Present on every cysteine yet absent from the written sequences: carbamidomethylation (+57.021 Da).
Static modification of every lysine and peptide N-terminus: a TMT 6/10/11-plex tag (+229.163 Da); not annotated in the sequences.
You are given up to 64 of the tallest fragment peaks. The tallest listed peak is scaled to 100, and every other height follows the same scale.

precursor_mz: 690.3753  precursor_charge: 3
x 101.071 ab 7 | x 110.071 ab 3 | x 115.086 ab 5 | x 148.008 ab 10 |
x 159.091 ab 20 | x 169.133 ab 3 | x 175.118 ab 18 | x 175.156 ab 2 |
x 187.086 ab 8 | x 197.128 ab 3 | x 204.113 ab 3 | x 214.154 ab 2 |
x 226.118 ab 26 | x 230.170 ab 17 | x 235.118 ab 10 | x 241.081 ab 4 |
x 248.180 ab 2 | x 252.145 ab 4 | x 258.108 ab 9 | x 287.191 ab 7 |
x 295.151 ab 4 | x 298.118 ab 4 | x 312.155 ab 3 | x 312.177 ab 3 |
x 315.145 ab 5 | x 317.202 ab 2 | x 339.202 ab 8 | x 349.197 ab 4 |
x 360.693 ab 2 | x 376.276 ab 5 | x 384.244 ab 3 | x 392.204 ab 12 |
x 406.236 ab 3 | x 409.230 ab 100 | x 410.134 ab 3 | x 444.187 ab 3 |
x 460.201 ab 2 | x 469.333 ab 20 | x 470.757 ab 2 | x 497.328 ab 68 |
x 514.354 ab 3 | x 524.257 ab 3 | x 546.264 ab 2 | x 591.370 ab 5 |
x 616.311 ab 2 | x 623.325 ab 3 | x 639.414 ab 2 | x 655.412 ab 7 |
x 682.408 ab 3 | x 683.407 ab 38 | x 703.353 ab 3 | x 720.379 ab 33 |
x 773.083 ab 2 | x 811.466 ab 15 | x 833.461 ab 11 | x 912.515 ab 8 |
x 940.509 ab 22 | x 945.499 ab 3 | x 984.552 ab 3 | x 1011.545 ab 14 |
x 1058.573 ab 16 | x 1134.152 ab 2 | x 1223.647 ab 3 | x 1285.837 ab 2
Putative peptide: GPIWQEAPQLPVDPHR
Confidence: very strong
Runners-up: none in contention
Molecular formula: C92[13C]4H146N25[15N]O25
Precursor error: -0.8 ppm
Matched intensity: 85%
Bond coverage: 14 of 15
Precursor neutral mass: 2068.104 Da
Annotation:
101.071: immonium Q
110.071: immonium H
159.091: immonium W
169.133: int(PV-28)
175.118: y1
197.128: int(PV)
226.118: int(PQ)
230.170: intact tag
235.118: int(PH)
258.108: int(QE)
287.191: b1
295.151: y2-17
312.155: int(PVD)
312.177: y2
315.145: int(WQ)
339.202: int(PQL)
360.693: y6(2+)
384.244: b2
392.204: y3-17
409.230: y3
444.187: int(WQE)
469.333: a3
497.328: b3
524.257: y4
546.264: int(PVDPH)
623.325: y5
655.412: a4
683.407: b4
703.353: y6-17
720.379: y6
811.466: b5
833.461: y7
912.515: a6
940.509: b6
1011.545: b7
1058.573: y9

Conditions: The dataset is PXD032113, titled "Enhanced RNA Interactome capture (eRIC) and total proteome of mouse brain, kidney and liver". Biological source: Mus musculus. Protease: trypsin. Acquired on Orbitrap Fusion Lumos.